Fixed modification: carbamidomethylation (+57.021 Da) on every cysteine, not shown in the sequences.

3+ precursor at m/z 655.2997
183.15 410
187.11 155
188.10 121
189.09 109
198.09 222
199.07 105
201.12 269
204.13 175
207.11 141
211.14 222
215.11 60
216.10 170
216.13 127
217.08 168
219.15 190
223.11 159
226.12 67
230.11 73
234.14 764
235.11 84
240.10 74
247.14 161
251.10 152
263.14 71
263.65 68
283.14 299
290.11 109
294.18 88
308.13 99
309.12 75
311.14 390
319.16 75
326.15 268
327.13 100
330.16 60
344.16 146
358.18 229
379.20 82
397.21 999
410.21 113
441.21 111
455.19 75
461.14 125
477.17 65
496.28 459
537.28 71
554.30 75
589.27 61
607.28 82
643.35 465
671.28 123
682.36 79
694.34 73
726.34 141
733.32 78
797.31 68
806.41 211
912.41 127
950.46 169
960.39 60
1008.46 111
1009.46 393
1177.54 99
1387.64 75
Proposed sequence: unknown

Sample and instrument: Cleavage enzyme: trypsin. The instrument in this experiment was Q Exactive; ions were fragmented by HCD.